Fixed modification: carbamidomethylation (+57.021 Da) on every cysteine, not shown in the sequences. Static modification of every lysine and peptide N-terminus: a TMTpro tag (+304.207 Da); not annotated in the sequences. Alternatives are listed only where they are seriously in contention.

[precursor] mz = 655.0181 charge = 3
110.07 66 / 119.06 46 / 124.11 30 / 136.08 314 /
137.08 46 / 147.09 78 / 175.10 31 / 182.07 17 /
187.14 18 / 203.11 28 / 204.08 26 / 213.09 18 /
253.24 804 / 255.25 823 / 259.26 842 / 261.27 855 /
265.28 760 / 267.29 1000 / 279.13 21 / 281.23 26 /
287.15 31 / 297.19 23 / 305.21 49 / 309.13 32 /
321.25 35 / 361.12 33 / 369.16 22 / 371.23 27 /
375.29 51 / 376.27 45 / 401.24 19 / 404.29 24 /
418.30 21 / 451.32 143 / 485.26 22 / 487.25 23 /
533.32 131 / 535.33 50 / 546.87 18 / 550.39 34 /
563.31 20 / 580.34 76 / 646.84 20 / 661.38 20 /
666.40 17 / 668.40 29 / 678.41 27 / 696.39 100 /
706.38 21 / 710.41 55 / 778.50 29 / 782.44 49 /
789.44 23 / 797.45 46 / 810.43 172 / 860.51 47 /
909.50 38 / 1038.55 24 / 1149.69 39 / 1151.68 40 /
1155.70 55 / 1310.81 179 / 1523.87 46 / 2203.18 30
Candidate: IDYNVEQSCVK
Confidence: 90%
Modifications: only the fixed ones
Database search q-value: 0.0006
Organism: Cricetulus griseus
Explained peaks: {"136.08": "immonium Y", "305.21": "whole tag", "418.30": "b1", "451.32": "y1", "533.32": "b2", "550.39": "y2", "668.40": "a3", "696.39": "b3", "710.41": "y3", "782.44": "a4", "797.45": "y4", "810.43": "b4", "909.50": "b5", "1038.55": "b6"}

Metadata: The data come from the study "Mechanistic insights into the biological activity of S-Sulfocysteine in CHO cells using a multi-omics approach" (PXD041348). Sample species: Cricetulus griseus. Recorded for this sample: run type: fraction series; strain: CHO-K1 GS; material: cells; extract: tryptic peptides, high pH reversed-phase fraction; fraction: fraction 2. Peptides were produced with trypsin as the protease. The instrument used was timsTOF Pro.